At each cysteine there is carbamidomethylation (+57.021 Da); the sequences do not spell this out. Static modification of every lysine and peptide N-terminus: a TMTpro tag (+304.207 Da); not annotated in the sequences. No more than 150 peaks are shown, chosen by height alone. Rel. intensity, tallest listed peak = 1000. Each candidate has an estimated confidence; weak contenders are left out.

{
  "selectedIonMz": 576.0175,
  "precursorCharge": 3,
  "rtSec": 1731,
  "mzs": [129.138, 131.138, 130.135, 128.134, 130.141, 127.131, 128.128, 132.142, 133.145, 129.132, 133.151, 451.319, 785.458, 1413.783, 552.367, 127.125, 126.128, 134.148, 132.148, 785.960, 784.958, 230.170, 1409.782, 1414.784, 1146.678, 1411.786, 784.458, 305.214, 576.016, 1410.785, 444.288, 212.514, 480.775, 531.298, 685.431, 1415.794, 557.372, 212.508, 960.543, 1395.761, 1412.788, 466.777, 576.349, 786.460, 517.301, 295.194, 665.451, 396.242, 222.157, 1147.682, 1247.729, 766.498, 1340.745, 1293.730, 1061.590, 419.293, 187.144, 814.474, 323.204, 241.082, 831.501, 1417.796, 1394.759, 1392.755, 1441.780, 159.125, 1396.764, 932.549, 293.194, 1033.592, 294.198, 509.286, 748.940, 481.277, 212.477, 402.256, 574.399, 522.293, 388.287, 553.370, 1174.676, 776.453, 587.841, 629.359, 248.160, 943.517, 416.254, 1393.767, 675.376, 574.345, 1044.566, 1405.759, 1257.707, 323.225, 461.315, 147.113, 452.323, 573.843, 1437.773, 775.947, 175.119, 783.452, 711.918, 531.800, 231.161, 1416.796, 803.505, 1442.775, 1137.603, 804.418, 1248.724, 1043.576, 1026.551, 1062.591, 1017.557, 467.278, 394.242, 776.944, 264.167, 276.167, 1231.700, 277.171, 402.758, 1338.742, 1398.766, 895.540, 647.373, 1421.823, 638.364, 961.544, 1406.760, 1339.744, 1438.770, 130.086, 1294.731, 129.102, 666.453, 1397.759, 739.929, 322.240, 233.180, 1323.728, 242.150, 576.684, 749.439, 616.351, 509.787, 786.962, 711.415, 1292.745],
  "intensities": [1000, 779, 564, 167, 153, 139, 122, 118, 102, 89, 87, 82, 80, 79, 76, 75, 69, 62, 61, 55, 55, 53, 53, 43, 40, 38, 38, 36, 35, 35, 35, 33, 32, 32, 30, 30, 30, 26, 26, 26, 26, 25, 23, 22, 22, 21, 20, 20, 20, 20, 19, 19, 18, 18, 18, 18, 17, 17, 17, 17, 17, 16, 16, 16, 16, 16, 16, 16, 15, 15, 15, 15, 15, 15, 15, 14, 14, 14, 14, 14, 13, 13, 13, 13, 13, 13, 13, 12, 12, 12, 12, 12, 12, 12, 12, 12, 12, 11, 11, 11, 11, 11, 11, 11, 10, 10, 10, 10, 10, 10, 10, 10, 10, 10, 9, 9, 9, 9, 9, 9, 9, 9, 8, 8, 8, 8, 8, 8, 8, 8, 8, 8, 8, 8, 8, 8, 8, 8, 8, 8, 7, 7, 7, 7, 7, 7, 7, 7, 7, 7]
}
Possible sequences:
#1 RLQEETLTK [almost certain]
Species: Rattus norvegicus
Neutral mass: 1725.031 Da
Residues the ladder does not order: Q3-E4
What each peak is: 126.128 (reporter), 127.125 (reporter), 127.131 (reporter), 128.128 (reporter), 128.134 (reporter), 129.132 (reporter), 129.138 (reporter), 130.135 (reporter), 130.141 (reporter), 131.138 (reporter), 132.142 (reporter), 132.148 (reporter), 133.145 (reporter), 133.151 (reporter), 134.148 (reporter), 231.161 (b1 2+), 305.214 (whole tag), 416.254 (b4 2+), 451.319 (y1), 452.323 (y1 isotope), 461.315 (b1), 480.775 (b5 2+), 481.277 (b5 2+ isotope), 522.293 (b6-H2O 2+), 531.298 (b6 2+), 531.800 (b6 2+ isotope), 552.367 (y2), 553.370 (y2 isotope), 557.372 (b2-NH3), 574.399 (b2), 576.016 (parent 3+), 576.349 (parent 3+ isotope), 576.684 (parent 3+ 2nd isotope), 587.841 (b7 2+), 629.359 (b8-H2O 2+), 638.364 (b8 2+), 665.451 (y3), 666.453 (y3 isotope), 685.431 (b3-NH3), 766.498 (y4), 803.505 (a4), 814.474 (b4-NH3), 831.501 (b4), 895.540 (y5), 932.549 (a5), 943.517 (b5-NH3), 960.543 (b5), 961.544 (b5 isotope), 1033.592 (a6), 1043.576 (b6-H2O), 1044.566 (b6-NH3), 1061.590 (b6), 1062.591 (b6 isotope), 1146.678 (a7), 1147.682 (a7 isotope), 1174.676 (b7), 1257.707 (b8-H2O)

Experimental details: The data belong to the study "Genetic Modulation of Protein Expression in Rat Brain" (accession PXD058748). The material is from Rattus norvegicus. Recorded for this sample: material: whole brain. Digestion was done with trypsin. Fragmentation: HCD; instrument: Orbitrap Fusion.